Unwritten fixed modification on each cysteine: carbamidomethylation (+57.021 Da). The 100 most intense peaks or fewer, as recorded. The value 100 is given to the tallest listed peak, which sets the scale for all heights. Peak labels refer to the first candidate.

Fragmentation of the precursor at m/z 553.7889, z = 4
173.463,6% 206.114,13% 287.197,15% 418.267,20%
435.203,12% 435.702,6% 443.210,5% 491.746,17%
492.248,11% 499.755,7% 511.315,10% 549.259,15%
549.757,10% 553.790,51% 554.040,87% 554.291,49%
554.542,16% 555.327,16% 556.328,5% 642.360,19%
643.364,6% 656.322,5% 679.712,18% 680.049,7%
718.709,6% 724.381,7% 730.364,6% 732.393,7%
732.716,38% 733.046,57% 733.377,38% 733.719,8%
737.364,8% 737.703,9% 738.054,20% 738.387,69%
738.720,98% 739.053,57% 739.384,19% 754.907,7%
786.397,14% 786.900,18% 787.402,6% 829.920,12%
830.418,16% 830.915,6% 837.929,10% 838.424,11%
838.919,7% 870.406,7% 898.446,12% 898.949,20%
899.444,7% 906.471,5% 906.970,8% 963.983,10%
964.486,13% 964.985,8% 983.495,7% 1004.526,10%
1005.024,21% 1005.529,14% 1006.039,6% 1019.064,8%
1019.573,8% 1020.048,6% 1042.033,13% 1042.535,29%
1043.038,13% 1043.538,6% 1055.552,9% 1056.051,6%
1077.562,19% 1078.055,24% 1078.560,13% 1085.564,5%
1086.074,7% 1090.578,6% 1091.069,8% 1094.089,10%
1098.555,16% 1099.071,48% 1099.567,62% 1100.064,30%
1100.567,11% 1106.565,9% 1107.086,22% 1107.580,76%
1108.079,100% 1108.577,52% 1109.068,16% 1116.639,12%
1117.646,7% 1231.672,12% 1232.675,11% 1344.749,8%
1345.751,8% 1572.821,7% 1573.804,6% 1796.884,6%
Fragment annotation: 838.42 y(8) | 553.79 parent⁴⁺ | 738.05 parent³⁺ | 1106.57 parent²⁺ | 554.04 parent⁴⁺ iso1 | 554.29 parent⁴⁺ iso2 | 554.54 parent⁴⁺ iso3
Proposed peptides:
1. NGRVDGFGLLTFPDGSHGIPR - possible, 45%

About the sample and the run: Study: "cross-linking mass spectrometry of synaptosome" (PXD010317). The biological source of the sample is Mus musculus. Recorded for this sample: run type: fraction series; strain: C57BL/6; material: cerebellum; extract: synaptosome fraction; treatment: DSSO cross-linking; fraction: SCX fraction 19. Protease used: trypsin. Precursors were fragmented using ETD; instrument: LTQ Orbitrap Elite.